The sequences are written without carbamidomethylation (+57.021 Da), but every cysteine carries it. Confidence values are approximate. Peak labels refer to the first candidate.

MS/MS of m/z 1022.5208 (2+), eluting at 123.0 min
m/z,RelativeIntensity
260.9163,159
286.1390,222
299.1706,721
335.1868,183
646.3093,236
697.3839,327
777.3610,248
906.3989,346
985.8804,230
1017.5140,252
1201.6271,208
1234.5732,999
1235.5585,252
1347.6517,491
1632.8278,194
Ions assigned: y6 at 646.3093, y7 at 777.3610, y8 at 906.3989, y11 at 1234.5732, y12 at 1347.6517, b3 at 299.1706, b7 at 697.3839, int IDG at 286.1390
Plausible peptides:
#1 IGQIDGLISQLEMDQQAGK 90%
PTMs: none
Chemical formula: C86H146N24O31S
Theoretical neutral mass: 2043.0307 Da
Precursor error: -1.8 ppm
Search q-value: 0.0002
Protein: Mitochondrial proton/calcium exchanger protein (LETM1, O95202)
Residues: 616-634
Observed mass: 2043.027 Da
Cleavage: one end was not made by the enzyme

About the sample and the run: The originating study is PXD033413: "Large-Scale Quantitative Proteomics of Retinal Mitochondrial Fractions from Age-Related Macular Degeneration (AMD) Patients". The material is from Homo sapiens. Recorded for this sample: material: retinal pigment epithelium, organelle-enriched fraction; clinical group: no AMD (Minnesota Grading System stage 1). enzyme=trypsin. The instrument was Orbitrap Fusion Lumos.